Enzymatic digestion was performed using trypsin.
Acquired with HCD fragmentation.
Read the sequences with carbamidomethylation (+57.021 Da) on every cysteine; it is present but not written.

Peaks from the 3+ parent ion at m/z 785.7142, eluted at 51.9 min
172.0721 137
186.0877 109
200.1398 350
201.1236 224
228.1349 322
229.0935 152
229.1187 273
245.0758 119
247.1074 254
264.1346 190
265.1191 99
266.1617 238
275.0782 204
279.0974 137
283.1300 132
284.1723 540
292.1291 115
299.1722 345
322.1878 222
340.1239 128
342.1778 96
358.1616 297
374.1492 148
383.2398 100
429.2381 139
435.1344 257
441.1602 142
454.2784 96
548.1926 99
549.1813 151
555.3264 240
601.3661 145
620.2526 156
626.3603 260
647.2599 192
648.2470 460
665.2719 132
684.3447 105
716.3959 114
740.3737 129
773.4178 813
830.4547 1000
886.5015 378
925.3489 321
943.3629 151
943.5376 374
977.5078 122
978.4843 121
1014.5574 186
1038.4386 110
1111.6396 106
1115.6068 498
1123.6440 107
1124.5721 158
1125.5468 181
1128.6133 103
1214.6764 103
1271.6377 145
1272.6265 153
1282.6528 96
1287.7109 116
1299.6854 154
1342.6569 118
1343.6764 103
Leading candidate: QYCNVYDIGNGQIGFATAVHK (high, 99%)
PTMs: only the fixed ones
Theoretical neutral mass: 2354.1114 Da
Matched intensity: 48%
Bonds covered: 12 of 20
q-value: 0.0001
Stretches of unproven order: Q1-Y2, C3-V5, Y6-D7, G9-N10, G11-Q12, G14-F15, H20-K21
Peak labels:
284.1723	y2
383.2398	y3
454.2784	y4
555.3264	y5
626.3603	y6
830.4547	y8
943.5376	y9
1128.6133	y11
1299.6854	y13
292.1291	b2
665.2719	b5
943.3629	b7
266.1617	y2-H2O
1282.6528	y13-NH3
435.1344	b3-NH3
548.1926	b4-H2O
549.1813	b4-NH3
647.2599	b5-H2O
648.2470	b5-NH3
925.3489	b7-H2O
1038.4386	b8-H2O
264.1346	a2
172.0721	GN internal
186.0877	GQ internal
229.0935	GNG internal
279.0974	YD internal
299.1722	GQI internal
342.1778	IGNG internal
374.1492	CNV internal
Another precursor seems to contribute: IDEVTQIGDVVVER (2+, m/z 786.42): b2 229.1187, b3 358.1616, y5 601.3661, y6 716.3959, y7 773.4178, y8 886.5015, y9 1014.5574, y10 1115.6068, y11 1214.6764